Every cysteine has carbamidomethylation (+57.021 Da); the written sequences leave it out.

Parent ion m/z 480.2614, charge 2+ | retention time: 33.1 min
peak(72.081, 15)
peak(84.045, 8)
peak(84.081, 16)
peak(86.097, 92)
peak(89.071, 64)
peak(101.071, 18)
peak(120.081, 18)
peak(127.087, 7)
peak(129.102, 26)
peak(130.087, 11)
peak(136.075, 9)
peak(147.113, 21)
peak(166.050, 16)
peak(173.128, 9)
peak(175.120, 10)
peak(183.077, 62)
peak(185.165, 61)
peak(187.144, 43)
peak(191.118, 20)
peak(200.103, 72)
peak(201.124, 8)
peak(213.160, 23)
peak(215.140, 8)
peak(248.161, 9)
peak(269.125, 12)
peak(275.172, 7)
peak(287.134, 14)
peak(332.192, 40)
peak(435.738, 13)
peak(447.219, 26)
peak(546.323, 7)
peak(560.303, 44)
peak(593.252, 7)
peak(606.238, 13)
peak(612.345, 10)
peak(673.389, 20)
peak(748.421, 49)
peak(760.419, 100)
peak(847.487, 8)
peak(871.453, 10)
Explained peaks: y1 = 147.113, y3 = 275.172, y4 = 332.192, y5 = 447.219, y6 = 560.303, y7 = 673.389, y8 = 760.419, b2 = 200.103, b3 = 287.134, y1-18 = 129.102, y1-17 = 130.087, y2-17 = 201.124, y9-17 = 871.453, y9-18^2 = 435.738, b2-17 = 183.077, b3-18 = 269.125, Q-17 immonium = 84.045, K-17 immonium = 84.081, L/I immonium = 86.097, Q immonium = 101.071
Proposed sequence: AQSILDGGAK (prob. 99%)
Modifications: none
Share of listed intensity explained: 61%
Cleavages seen: 7 of 9
Protein: Glyceraldehyde 3-phosphate dehydrogenase NAD(P) binding domain-containing protein (CAUS1442_LOCUS11046, A0A7R9WYB6)
Location: 149-158
Protein's organism: Craspedostauros australis
Neutral mass: 958.508 Da
Order not fixed by the main ion series: A1-Q2, G8-A9

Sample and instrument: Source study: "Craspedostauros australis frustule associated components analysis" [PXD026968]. Sample: Craspedostauros australis. Recorded for this sample: material: frustule (cell wall) extract. Enzyme used for proteolysis: trypsin. Mass spectrometer used: Q Exactive HF.